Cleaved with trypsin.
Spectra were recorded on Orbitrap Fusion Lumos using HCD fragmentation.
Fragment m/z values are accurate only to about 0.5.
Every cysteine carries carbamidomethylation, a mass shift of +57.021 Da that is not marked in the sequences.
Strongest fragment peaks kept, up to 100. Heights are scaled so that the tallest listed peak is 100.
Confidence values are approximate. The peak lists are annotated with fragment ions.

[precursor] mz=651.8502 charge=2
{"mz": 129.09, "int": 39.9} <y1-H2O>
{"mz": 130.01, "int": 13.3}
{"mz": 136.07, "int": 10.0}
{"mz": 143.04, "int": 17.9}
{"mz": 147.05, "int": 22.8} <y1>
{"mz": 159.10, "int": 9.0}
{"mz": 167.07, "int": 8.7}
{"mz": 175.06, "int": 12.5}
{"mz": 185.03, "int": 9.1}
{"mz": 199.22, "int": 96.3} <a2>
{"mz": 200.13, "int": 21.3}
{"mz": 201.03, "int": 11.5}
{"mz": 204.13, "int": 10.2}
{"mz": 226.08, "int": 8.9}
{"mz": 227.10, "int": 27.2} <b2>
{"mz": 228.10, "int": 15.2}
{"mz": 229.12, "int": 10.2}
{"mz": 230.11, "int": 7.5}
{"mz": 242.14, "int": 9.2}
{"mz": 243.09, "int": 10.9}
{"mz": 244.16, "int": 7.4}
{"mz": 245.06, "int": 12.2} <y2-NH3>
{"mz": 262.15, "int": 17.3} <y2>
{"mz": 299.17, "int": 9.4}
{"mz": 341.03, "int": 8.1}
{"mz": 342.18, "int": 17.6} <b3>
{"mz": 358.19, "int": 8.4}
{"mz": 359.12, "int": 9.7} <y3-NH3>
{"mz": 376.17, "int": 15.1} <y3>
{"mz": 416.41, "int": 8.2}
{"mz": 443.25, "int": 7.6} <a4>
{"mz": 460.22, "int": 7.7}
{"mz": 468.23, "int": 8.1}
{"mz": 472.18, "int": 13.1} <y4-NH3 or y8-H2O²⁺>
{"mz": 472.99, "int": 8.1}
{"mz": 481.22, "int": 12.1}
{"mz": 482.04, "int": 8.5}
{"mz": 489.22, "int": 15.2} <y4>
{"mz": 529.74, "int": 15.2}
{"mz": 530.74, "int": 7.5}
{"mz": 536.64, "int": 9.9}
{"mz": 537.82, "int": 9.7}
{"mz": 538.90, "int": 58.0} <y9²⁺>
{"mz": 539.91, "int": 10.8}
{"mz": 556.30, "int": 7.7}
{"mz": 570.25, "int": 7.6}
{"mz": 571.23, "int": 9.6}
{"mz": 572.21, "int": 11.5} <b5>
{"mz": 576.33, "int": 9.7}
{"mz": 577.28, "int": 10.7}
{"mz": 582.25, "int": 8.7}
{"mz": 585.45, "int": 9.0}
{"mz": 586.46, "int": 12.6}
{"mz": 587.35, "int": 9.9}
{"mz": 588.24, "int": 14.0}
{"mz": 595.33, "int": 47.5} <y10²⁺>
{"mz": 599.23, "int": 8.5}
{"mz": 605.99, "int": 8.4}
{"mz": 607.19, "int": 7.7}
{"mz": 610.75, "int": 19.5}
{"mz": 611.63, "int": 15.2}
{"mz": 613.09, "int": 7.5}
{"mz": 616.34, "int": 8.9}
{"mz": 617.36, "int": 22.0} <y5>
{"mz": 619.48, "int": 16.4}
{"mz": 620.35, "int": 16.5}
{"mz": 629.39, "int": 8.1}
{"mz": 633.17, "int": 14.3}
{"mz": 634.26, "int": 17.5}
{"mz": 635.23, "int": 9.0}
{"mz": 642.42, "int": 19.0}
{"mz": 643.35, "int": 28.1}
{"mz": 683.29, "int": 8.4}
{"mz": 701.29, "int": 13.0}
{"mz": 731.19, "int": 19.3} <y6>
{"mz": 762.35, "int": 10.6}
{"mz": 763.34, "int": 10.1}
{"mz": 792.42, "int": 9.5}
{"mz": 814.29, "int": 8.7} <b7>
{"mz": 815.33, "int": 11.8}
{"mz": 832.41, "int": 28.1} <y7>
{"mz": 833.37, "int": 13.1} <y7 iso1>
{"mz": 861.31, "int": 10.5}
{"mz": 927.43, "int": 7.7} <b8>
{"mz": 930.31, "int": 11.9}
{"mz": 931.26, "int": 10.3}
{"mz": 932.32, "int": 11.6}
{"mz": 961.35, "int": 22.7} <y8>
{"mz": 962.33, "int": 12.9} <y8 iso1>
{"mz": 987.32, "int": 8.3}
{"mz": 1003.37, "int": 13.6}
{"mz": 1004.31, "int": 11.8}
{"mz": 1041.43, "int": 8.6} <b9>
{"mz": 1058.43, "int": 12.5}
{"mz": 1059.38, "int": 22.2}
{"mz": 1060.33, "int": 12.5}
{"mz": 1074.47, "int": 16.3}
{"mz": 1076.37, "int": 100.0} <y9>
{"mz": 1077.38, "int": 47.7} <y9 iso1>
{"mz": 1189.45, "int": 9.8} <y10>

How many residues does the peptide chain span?
Its length is 11 residues.

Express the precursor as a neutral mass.
By the relation M = (m/z − 1.00728) × 2, M is 1301.686 Da.

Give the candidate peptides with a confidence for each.
1. LLDETNKLNDK (confidence 0.99)

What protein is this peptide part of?
Uncharacterized protein (A0A913XCH2), residues 2262 to 2272 (not unique: other genes encoding it, 1).

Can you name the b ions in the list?
b2, b3, b5, b7, b8 and b9.

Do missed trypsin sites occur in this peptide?
Yes, 1: after K7.

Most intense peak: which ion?
The peak at m/z 1076.37 belongs to y9, i.e. the last 9 residues (DETNKLNDK), charge 1+.